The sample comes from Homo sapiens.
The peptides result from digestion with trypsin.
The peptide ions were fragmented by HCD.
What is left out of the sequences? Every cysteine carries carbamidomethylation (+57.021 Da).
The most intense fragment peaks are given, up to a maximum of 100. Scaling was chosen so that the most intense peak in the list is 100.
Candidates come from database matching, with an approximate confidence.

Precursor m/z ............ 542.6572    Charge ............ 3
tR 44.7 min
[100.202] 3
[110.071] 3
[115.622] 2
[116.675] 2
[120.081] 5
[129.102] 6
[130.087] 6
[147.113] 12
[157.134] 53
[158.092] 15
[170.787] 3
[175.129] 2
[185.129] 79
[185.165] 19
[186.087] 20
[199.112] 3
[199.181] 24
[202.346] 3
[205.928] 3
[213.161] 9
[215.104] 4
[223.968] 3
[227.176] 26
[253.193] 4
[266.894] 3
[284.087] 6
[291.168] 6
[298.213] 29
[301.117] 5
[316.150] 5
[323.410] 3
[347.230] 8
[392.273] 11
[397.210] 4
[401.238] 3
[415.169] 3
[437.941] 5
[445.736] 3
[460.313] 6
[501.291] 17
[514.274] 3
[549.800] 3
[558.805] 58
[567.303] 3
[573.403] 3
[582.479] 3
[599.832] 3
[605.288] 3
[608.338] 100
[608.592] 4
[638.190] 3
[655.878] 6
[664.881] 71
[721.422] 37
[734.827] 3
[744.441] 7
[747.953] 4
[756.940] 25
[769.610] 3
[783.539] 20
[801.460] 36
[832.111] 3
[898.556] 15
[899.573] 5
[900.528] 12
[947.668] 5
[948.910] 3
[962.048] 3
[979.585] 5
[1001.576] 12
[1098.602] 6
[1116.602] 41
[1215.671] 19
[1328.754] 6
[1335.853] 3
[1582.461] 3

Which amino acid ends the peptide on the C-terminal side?
That is lysine (K).

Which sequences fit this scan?
LALLVDTVGPRLSGSK (confident, 99%)

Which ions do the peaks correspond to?
ion	m/z
y1-18	129.10
y1-17	130.09
y1	147.11
a2	157.13
b2	185.13
internal LV-28	185.17
internal LL-28	199.18
internal LV	213.16
internal VD	215.10
internal LL	227.18
y3	291.17
b3	298.21
internal VDT	316.15
y10^2+	501.29
y11-18^2+	549.80
y11^2+	558.81
y12-17^2+	599.83
y12^2+	608.34
y13-18^2+	655.88
y13^2+	664.88
y14^2+	721.42
y7	744.44
y15^2+	756.94
y8	801.46
y9	900.53
b10	979.59
y10	1001.58
y11-18	1098.60
y11	1116.60
y12	1215.67
y13	1328.75

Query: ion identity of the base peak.
m/z: 608.338 | Ion: y12^2+ | Description: the last 12 residues (VDTVGPRLSGSK), charge 2+